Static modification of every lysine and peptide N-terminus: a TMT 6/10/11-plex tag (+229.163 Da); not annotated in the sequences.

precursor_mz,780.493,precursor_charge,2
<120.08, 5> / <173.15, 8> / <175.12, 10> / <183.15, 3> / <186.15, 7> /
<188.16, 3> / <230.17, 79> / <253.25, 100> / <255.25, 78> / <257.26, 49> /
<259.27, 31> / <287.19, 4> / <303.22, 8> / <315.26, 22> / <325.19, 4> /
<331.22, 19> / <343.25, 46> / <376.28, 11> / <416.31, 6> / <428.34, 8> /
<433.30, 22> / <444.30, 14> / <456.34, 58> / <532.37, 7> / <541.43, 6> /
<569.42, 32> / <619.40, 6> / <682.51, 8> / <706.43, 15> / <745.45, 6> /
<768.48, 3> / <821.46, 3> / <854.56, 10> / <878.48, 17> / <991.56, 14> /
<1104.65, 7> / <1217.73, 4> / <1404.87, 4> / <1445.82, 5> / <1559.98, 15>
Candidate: LLIIGDSSVGK
ID confidence: 99%
Mods: only the fixed ones | Matched intensity: 52% | Bonds covered: 10 of 10 | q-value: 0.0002 | Species: Pisum sativum | Observed mass: 1558.971 Da
Fragment ions: 230.17 = intact tag | 315.26 = a1 | 343.25 = b1 | 376.28 = y1 | 428.34 = a2 | 433.30 = y2 | 456.34 = b2 | 532.37 = y3 | 541.43 = a3 | 569.42 = b3 | 619.40 = y4 | 682.51 = b4 | 706.43 = y5 | 821.46 = y6 | 854.56 = b6 | 878.48 = y7 | 991.56 = y8 | 1104.65 = y9 | 1217.73 = y10 | 1559.98 = precursor

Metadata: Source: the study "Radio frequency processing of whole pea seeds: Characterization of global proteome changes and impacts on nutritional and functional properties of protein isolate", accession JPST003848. The sample originates from Lathyrus oleraceus subsp. oleraceus. The peptides result from digestion with trypsin. Analysis was carried out on Q Exactive.